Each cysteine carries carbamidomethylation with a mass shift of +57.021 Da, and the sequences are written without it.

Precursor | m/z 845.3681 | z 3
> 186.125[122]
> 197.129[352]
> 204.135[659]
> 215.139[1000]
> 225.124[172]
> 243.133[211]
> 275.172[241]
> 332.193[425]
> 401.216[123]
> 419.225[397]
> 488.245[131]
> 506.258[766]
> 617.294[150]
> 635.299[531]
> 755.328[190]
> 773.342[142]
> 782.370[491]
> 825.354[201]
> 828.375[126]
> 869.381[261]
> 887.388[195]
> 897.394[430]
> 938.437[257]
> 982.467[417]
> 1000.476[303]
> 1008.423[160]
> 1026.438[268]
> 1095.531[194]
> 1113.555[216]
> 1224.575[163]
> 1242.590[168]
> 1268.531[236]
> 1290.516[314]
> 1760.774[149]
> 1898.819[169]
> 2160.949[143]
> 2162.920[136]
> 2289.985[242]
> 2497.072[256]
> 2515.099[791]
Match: EIETYHNLLEGGQEDFESSGAGK plus an aluminium ion in place of three protons (+23.958 Da), site not determined (high)
Fragment annotation: 215.14 (a2); 506.26 (y6); 204.14 (y2); 635.30 (y7); 782.37 (y8); 897.39 (y9); 332.19 (y4); 982.47 (b8-H2O); 419.23 (y5); 1000.48 (b8); 1026.44 (y10); 869.38 (b7-H2O); 275.17 (y3); 1268.53 (y13); 1113.56 (b9); 243.13 (b2); 887.39 (b7); 755.33 (b6-H2O); 225.12 (b2-H2O); 1898.82 (y18); 1008.42 (y10-H2O); 617.29 (y7-H2O); 773.34 (b6); 2162.92 (y20); 488.25 (y6-H2O); 401.22 (y5-H2O); 186.13 (y2-H2O)

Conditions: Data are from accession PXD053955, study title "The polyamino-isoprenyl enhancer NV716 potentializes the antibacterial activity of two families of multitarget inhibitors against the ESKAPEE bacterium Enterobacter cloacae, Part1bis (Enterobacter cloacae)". Organism of origin: Enterobacter cloacae. Conditions of this sample: strain: ATCC 23355; material: cell lysate; extract: streptavidin enrichment of click-labelled proteins. Protease for the digest: trypsin. Acquisition was done on Q Exactive Plus. Peaks come from MaxQuant's processed lists, in which most multiply charged fragments are given as 1+.